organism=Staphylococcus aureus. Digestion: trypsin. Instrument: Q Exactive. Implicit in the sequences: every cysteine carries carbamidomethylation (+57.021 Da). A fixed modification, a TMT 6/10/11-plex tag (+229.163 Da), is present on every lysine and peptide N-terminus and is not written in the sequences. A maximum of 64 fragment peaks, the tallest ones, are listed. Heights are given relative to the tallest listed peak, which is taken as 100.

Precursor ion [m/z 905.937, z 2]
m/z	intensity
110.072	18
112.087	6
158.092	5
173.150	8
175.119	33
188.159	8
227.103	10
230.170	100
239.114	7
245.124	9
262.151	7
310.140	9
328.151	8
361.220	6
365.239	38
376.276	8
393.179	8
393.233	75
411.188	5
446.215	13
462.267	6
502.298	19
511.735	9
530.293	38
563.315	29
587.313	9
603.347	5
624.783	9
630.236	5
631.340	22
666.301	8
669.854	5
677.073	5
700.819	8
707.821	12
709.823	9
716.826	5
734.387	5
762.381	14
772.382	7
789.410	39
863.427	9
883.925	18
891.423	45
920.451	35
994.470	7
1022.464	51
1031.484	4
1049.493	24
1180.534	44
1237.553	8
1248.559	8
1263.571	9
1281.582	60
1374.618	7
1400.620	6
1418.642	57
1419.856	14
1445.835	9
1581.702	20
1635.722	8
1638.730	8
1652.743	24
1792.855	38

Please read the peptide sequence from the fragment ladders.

Converting the precursor at m/z 905.937 (2+) to neutral mass gives 1809.859 Da.

Reading from the C-terminal end, the y series starts at water plus a proton (19.018):
y1 175.119: +156.101 = R
y2 262.151: +87.032 = S
y3 361.220: +99.069 = V
y4 462.267: +101.047 = T
y5 563.315: +101.048 = T
y7 789.410: +226.095 = a gap (could be E + P, in either order)
y8 920.451: +131.041 = M
y9 1049.493: +129.042 = E
y10 1180.534: +131.041 = M
y11 1281.582: +101.048 = T
y12 1418.642: +137.060 = H
Going from the last y ion to the whole peptide (MH+): 392.22 = Y with the terminal +229.16

b ions, from the N-terminus, starting at a proton (1.007):
b1 393.233: +392.226 = Y with the terminal +229.16
b2 530.293: +137.060 = H
b3 631.340: +101.047 = T
b4 762.381: +131.041 = M
b5 891.423: +129.042 = E
b6 1022.464: +131.041 = M
b8 1248.559: +226.095 = a gap (could be E + P, in either order)

These singly charged ions give only part of the sequence: YHTMEM[gap 226.095]TTVSR.

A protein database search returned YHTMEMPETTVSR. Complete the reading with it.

226.095 Da is PE, whose residues add up to 226.095.
Peptide mass: 1809.859 Da (calculated).

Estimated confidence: 99%
Explained peaks:
- y1, 175.119
- y2, 262.151
- y3, 361.220
- y4, 462.267
- y5, 563.315
- y7, 789.410
- y8, 920.451
- y9, 1049.493
- y10, 1180.534
- y11, 1281.582
- y12, 1418.642
- y12++, 709.823
- b1, 393.233
- b2, 530.293
- b3, 631.340
- b4, 762.381
- b5, 891.423
- b6, 1022.464
- b6++, 511.735
- b8, 1248.559
- b8++, 624.783
- y1-NH3, 158.092
- y2-NH3, 245.124
- y7-NH3, 772.382
- y9-H2O, 1031.484
- y11-H2O, 1263.571
- y12-H2O, 1400.620
- y12-H2O++, 700.819
- b9-H2O++, 666.301
- b10-H2O++, 716.826
- a1, 365.239
- a2, 502.298
- a3, 603.347
- a4, 734.387
- a5, 863.427
- a6, 994.470
- internal PE, 227.103
- internal HT, 239.114
- internal PET-H2O, 310.140
- internal PET, 328.151
- imm H, 110.072
- imm R-NH3, 112.087
- whole tag, 230.170